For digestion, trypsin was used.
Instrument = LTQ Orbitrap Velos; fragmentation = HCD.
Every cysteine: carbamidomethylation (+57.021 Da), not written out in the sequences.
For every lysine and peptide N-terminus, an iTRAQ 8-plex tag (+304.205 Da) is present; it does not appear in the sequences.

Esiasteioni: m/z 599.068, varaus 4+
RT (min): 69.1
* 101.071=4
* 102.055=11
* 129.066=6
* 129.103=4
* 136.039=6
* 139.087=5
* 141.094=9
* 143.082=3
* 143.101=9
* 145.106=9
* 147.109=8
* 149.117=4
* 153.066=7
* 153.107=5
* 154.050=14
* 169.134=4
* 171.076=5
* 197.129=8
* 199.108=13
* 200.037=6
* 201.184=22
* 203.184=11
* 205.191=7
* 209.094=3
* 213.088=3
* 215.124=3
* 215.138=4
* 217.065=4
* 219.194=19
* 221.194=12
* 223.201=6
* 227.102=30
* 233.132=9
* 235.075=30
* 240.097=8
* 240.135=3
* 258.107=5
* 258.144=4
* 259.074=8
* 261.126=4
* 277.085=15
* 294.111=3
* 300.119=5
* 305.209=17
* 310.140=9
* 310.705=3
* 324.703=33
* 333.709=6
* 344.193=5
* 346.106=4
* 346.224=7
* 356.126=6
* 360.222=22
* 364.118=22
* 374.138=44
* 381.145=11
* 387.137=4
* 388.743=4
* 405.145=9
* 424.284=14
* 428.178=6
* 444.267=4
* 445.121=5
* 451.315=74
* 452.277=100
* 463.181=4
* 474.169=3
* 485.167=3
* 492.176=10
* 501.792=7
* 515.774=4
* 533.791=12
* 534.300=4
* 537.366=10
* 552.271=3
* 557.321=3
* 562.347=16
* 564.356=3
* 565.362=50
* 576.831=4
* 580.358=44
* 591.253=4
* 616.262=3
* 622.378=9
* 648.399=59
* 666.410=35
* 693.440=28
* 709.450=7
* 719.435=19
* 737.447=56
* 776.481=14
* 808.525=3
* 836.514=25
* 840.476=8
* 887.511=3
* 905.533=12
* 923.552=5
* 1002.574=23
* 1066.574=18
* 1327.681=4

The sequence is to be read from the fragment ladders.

Precursor at m/z 599.068 and 4+, hence neutral mass 2392.243 Da.

y series, C-terminal end first, starting from the mass of water plus a proton (19.018):
y1 451.315: +432.297 = K(+304.21)
y2 580.358: +129.043 = E
y3 693.440: +113.082 = L/I
y4 840.476: +147.036 = M(+15.99)
y6 1066.574: +226.098 = a gap that could be E + P
Step from the final y ion to the whole peptide (MH+): 1326.68 = a gap, left open

Take a proton (1.007) as the start and read the b series from the N-terminus:
b1 452.277: +451.270 = F with the terminal +304.21
b2 565.362: +113.085 = L/I
b3 666.410: +101.048 = T
b4 737.447: +71.037 = A
b5 836.514: +99.067 = V
b6 923.552: +87.038 = S
b 1327.681: +404.129 = a gap, left open

Putting the steps together: FLTAVS(404.129 Da)(226.098 Da)M[Oxidation]LEK. This is not a full sequence. Leu and Ile weigh the same, so both are written L.

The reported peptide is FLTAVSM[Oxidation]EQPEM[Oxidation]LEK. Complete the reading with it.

The gap of 404.129 is M[Oxidation]EQ, calculated 404.137.
The gap of 226.098 is PE, calculated 226.095.
Total: 2392.248 Da calculated, 2392.243 Da from the precursor.

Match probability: 99%
Identified fragments:
  451.315 y1
  580.358 y2
  693.440 y3
  840.476 y4
  1066.574 y6
  533.791 y6++
  452.277 b1
  565.362 b2
  666.410 b3
  737.447 b4
  836.514 b5
  923.552 b6
  1327.681 b9
  562.347 y2-H2O
  776.481 y4-CH4SO
  1002.574 y6-CH4SO
  501.792 y6-CH4SO++
  648.399 b3-H2O
  719.435 b4-H2O
  905.533 b6-H2O
  424.284 a1
  537.366 a2
  709.450 a4
  808.525 a5
  197.129 LT-H2O internal
  199.108 PE-CO internal
  209.094 PE-H2O internal
  215.138 LT internal
  217.065 SM[Oxidation]-H2O internal
  227.102 PE internal
  233.132 M[Oxidation]L-CO internal
  235.075 SM[Oxidation] internal
  240.097 EQ-H2O internal
  240.135 AVS-H2O internal
  258.107 EQ internal
  258.144 AVS internal
  259.074 M[Oxidation]E-H2O internal
  261.126 M[Oxidation]L internal
  277.085 M[Oxidation]E internal
  346.106 SM[Oxidation]E-H2O internal
  356.126 PEM[Oxidation]-H2O internal
  364.118 SM[Oxidation]E internal
  374.138 PEM[Oxidation] internal
  387.137 M[Oxidation]EQ-H2O internal
  405.145 M[Oxidation]EQ internal
  463.181 VSM[Oxidation]E internal
  492.176 SM[Oxidation]EQ internal
  616.262 PEM[Oxidation]LE internal
  101.071 imm. Q
  102.055 imm. E
  305.209 tag ion
  534.300 y6++ isotope